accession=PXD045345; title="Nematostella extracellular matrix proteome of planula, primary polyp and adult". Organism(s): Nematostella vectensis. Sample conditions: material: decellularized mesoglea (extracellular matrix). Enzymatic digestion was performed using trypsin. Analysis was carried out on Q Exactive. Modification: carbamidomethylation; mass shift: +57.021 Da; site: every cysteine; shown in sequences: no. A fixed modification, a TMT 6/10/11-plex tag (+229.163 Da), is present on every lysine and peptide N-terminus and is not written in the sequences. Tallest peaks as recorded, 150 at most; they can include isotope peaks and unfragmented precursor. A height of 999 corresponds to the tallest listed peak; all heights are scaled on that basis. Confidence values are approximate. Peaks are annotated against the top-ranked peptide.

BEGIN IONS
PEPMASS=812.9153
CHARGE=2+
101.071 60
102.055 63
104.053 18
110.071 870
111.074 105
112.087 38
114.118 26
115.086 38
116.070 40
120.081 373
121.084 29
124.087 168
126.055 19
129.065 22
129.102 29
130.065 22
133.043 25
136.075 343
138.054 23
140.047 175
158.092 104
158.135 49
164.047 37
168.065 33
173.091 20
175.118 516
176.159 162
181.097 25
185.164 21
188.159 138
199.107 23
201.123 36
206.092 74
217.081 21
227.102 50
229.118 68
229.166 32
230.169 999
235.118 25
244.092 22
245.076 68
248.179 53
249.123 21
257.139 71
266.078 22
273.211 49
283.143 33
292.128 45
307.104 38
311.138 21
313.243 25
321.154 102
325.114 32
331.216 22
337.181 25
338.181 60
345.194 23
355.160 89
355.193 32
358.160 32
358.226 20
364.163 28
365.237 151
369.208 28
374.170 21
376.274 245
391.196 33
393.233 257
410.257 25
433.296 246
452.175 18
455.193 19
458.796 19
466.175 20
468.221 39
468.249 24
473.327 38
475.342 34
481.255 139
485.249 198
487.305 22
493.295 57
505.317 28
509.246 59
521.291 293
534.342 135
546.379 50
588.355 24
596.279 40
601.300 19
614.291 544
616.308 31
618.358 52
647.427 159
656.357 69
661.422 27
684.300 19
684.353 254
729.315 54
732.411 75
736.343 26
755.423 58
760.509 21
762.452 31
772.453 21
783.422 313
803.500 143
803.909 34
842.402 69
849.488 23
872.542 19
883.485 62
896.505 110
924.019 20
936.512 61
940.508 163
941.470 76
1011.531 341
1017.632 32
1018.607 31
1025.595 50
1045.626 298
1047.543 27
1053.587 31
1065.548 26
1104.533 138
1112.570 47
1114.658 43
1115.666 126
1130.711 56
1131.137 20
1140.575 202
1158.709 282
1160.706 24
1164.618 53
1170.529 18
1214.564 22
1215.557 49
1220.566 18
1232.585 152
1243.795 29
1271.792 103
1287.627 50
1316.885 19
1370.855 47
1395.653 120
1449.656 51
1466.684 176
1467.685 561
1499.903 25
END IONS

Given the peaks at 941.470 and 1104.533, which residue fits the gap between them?
The difference is 163.063, which corresponds to tyrosine (Y), residue mass 163.063.

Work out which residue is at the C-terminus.
Arginine, symbol R.

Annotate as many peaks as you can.
175.118 [y1 +R], 338.181 [y2 +Y], 485.249 [y3 +F], 614.291 [y4 +E], 729.315 [y5 +D], 842.402 [y6 +I], 941.470 [y7 +V], 1104.533 [y8 +Y], 1232.585 [y9 +Q], 393.233 [b1 +Y], 521.291 [b2 +Q], 684.353 [b3 +Y], 783.422 [b4 +V], 896.505 [b5 +I], 1011.531 [b6 +D], 1140.575 [b7 +E], 158.092 [y1-NH3], 321.154 [y2-NH3], 468.221 [y3-NH3], 596.279 [y4-H2O], 1215.557 [y9-NH3], 365.237 [a1], 493.295 [a2], 656.357 [a3], 755.423 [a4], 803.909 [p-H2O++], 358.160 [int(IDE)], 391.196 [int(QYV)], 101.071 [immonium Q], 102.055 [immonium E], 112.087 [immonium R-NH3], 120.081 [immonium F], 136.075 [immonium Y], 230.169 [intact tag], 121.084 [immonium F 13C]

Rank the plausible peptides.
YQYVIDEFYR - very high, 99%

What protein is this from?
Protein FAM177A1 (NEMVEDRAFT_v1g238638, A7RIY0), residues 146 to 155.